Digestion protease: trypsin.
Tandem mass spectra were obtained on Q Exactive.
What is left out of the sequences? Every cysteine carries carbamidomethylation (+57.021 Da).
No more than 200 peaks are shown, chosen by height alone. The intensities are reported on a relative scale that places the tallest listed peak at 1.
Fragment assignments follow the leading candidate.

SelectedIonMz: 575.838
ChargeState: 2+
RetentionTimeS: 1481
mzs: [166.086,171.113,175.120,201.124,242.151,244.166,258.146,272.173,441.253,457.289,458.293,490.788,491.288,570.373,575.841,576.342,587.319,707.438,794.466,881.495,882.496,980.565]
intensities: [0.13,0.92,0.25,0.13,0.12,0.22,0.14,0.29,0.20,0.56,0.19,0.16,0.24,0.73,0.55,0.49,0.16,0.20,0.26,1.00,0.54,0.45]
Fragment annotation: 244.166 (y2) | 457.289 (y4) | 570.373 (y5) | 707.438 (y6) | 794.466 (y7) | 881.495 (y8) | 441.253 (y8^2+) | 980.565 (y9) | 490.788 (y9^2+) | 171.113 (b2) | 575.841 (parent^2+) | 258.146 (int AVS) | 458.293 (y4 isotope) | 576.342 (parent^2+ isotope) | 882.496 (y8 isotope)
First choice: VAVSSHLGRPK (0.99)
Modifications: none | Molecular formula: C50H87N17O14 | Theoretical neutral mass: 1149.6618 Da | Explained intensity: 83% | Bonds covered: 7 of 10 | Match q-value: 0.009 | Residues the ladder does not order: V1-A2, G8-R9, P10-K11